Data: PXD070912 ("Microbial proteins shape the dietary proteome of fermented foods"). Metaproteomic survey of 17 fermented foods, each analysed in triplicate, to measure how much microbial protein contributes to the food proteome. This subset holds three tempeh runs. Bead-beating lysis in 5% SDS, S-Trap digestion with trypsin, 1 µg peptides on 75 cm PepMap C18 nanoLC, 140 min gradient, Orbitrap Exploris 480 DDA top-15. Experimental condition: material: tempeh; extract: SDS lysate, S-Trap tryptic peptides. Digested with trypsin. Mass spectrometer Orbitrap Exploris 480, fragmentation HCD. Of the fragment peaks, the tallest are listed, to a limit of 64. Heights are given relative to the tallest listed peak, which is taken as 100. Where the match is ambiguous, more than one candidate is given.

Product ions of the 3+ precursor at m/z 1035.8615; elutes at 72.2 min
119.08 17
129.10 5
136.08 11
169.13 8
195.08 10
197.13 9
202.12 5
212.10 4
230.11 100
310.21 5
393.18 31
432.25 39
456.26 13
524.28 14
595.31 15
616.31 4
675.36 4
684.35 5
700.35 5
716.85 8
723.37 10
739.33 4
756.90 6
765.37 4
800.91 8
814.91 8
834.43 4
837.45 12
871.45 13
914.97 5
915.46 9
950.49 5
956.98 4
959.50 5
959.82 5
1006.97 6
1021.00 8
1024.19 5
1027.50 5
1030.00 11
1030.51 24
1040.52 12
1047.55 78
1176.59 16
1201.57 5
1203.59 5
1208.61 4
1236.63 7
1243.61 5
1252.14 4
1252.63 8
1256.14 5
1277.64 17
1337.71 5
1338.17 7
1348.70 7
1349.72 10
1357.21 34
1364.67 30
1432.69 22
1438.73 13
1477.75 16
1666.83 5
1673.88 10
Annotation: y_4 432.25, y_5 595.31, y_6 723.37, y_8 950.49, y_9 1047.55, y_9++ 524.28, y_10 1176.59, y_11 1277.64, y_12 1364.67, y_13 1477.75, y_15 1673.88, y_15++ 837.45, y_22++ 1208.61, y_23++ 1252.14, y_25++ 1357.21, y_26++ 1438.73, b_2 230.11, b_3 393.18, b_13 1432.69, b_13++ 716.85, b_14++ 765.37, b_15++ 814.91, b_16++ 871.45, b_17++ 914.97, b_19++ 1030.00, b_23++ 1256.14, y_1-H2O 129.10, y_9-NH3 1030.51, y_23-NH3++ 1243.61, y_25-NH3++ 1348.70, b_2-H2O 212.10, b_18-NH3++ 956.98, b_19-H2O++ 1021.00, a_2 202.12, internal PV-CO 169.13, internal PV 197.13, internal PVL 310.21, internal PNIQY 616.31, Y immonium 136.08, b_17++ 13C 915.46, y_23++ 13C 1252.63
Proposed peptide: TQYPLSGSHDKFAPVLSTEPNIQYPSTK
Certainty: secure
Could also be: -
Mods: none | Chemical formula: C140H213N35O45 | Calculated monoisotopic mass: 3104.5455 Da | Bonds covered: 15 of 27 | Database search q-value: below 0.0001 | Measured neutral mass: 3104.563 Da